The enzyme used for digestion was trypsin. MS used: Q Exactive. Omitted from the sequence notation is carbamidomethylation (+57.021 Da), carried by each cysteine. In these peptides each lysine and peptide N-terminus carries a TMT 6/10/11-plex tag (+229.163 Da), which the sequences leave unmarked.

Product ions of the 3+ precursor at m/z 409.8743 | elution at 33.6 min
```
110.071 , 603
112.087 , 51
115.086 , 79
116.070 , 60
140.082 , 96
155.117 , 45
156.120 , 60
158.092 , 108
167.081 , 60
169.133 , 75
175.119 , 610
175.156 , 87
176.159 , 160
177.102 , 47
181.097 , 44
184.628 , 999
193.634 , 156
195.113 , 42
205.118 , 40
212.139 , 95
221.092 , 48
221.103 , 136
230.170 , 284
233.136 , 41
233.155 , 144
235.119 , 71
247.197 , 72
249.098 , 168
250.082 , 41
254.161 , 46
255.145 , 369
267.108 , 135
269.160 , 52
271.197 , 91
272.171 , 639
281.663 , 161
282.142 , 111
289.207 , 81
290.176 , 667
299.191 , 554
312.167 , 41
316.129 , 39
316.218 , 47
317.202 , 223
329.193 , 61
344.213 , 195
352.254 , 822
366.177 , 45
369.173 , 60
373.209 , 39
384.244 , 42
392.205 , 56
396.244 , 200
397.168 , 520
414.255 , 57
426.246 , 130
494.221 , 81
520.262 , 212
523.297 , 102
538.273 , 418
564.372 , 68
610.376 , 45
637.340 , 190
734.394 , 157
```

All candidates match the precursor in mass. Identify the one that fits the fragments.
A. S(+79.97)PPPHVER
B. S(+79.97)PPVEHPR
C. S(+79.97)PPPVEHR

B, S(+79.97)PPVEHPR. Matched b and y ions by option: 5 for A, 8 for B and 5 for C.

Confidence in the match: confident
Assignments: y(1) 175.119, y(2) 272.171, y(3)^2 205.118, y(4) 538.273, y(5) 637.340, y(6) 734.394, b(1) 397.168, b(2) 494.221, y(1)-NH3 158.092, y(2)-H2O 254.161, y(2)-NH3 255.145, y(3)-NH3 392.205, y(4)-H2O 520.262, b(2)-H3PO4 396.244, a(1) 369.173, internal VEH 366.177, imm. H 110.071, imm. R-NH3 112.087, tag ion 230.170